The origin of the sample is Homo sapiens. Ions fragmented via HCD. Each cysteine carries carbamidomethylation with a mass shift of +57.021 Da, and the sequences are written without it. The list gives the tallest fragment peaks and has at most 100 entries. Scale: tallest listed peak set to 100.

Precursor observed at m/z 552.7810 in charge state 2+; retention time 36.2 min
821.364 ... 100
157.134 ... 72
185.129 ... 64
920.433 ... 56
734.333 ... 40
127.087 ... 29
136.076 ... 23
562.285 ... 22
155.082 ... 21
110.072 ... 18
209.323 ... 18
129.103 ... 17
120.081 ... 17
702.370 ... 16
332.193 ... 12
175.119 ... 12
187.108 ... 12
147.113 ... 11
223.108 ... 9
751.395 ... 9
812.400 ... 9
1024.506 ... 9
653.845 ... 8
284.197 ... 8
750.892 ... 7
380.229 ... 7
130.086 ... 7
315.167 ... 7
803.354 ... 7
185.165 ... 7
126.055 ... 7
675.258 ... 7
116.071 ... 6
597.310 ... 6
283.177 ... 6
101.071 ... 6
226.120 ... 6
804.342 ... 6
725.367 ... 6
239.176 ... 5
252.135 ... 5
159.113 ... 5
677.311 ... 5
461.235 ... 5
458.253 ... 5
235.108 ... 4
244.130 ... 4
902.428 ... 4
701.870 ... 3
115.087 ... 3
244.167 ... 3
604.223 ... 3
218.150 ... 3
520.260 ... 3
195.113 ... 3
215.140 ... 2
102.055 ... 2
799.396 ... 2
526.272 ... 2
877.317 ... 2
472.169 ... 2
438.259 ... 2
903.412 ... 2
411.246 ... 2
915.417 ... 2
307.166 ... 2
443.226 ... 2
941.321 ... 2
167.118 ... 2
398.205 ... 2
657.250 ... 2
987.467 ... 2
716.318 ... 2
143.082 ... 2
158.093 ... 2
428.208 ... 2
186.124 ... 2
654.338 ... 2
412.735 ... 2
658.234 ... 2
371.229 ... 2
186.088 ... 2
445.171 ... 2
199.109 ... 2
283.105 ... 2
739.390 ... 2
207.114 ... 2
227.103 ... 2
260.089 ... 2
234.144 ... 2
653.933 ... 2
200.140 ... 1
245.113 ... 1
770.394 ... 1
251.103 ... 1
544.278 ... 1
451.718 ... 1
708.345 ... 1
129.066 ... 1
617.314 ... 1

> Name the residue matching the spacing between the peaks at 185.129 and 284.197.
Difference 99.068, in line with valine (V) (residue mass 99.068).

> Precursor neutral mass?
A neutral mass of 1103.547 Da follows from (m/z − 1.00728) × 2.

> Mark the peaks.
147.11 = y1, 218.15 = y2, 332.19 = y3, 461.24 = y4, 562.29 = y5, 677.31 = y6, 734.33 = y7, 821.36 = y8, 920.43 = y9, 185.13 = b2, 284.20 = b3, 371.23 = b4, 129.10 = y1-H2O, 130.09 = y1-NH3, 200.14 = y2-H2O, 315.17 = y3-NH3, 443.23 = y4-H2O, 716.32 = y7-H2O, 803.35 = y8-H2O, 804.34 = y8-NH3, 902.43 = y9-H2O, 903.41 = y9-NH3, 451.72 = y9-H2O^2+, 167.12 = b2-H2O, 157.13 = a2, 158.09 = int. NA-CO, 159.11 = int. VS-CO, 186.09 = int. NA, 187.11 = int. VS, 226.12 = int. VSG-H2O, 244.13 = int. VSG, 260.09 = int. SGD, 102.06 = Imm-E

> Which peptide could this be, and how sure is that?
1. ALVSGDTENAK (prob. 0.99)

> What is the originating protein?
Extracellular matrix protein 1 (ECM1, Q16610), residues 508 to 518.